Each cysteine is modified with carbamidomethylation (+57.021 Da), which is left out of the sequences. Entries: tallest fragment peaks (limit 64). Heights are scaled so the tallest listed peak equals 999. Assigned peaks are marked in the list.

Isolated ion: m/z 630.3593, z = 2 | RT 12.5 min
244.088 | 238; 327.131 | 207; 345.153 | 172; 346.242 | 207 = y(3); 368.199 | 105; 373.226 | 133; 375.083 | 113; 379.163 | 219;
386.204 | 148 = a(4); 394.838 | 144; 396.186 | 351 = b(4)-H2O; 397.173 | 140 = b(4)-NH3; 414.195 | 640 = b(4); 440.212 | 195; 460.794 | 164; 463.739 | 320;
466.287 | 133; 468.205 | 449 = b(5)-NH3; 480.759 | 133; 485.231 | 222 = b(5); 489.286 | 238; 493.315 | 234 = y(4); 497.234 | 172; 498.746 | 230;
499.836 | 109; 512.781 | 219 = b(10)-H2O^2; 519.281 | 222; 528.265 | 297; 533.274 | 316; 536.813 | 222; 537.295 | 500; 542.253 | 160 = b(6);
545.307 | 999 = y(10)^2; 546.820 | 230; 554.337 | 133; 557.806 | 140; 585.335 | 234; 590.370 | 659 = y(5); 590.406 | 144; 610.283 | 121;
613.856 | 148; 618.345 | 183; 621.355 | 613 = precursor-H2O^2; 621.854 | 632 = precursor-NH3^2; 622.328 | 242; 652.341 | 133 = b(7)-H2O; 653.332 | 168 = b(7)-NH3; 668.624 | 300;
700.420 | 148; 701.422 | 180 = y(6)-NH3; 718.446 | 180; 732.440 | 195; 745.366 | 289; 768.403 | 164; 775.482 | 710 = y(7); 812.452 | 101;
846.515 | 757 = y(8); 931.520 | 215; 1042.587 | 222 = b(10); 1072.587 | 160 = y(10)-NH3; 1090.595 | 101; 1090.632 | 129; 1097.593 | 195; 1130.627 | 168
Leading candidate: GLNEAGKPFKAK (confidence 99%)
Calculated mass: 1258.7034 Da
Explained intensity: 49%
Bonds covered: 8 of 11
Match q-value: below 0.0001

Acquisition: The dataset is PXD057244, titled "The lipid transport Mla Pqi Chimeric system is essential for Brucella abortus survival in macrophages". Source species: Brucella abortus. Recorded for this sample: material: cell lysate; extract: Strep-tag affinity pull-down of MpcA (MagStrep XT beads). Protein cleavage by trypsin. MS instrument: timsTOF Pro.